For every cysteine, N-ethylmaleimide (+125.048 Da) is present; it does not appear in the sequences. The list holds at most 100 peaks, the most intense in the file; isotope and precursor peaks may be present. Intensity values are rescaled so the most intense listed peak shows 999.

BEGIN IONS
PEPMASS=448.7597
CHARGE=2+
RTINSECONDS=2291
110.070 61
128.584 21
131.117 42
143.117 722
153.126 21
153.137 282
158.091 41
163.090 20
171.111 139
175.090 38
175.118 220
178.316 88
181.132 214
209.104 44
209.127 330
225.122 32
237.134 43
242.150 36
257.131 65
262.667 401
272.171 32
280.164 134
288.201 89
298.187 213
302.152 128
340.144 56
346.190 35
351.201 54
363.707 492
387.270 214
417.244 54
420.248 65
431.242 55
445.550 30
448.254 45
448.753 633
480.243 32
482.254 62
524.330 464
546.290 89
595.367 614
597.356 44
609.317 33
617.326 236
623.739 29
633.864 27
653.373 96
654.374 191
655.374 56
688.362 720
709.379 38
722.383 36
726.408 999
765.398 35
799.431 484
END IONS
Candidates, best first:
1. GIMAHVLR - near certain, 99%
Modified residues: none
Chemical formula: C39H69N13O9S
Theoretical neutral mass: 895.5062 Da
Explained intensity: 54%
Backbone bonds with an ion: 7 of 7
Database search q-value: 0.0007
Peaks accounted for: 726.408 (y6) | 143.117 (a2) | 595.367 (y5) | 363.707 (y6^2) | 524.330 (y4) | 262.667 (y4^2) | 175.118 (y1) | 387.270 (y3) | 298.187 (y5^2) | 171.111 (b2) | 302.152 (b3) | 288.201 (y2) | 420.248 (y7^2) | 110.070 (H immonium) | 340.144 (MAH internal) | 209.104 (AH internal) | 237.134 (HV internal) | 158.091 (y1-17) | 709.379 (y6-17) | 609.317 (b6)

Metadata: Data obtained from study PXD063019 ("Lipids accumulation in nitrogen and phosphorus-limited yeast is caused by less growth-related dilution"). The study covers Yarrowia lipolytica and Rhodotorula toruloides. Sample details: strain: IFO0880; material: cells; method: label-free data-dependent acquisition, Orbitrap Fusion Lumos. Peptides were produced with trypsin as the protease. For these spectra the fragmentation method was HCD.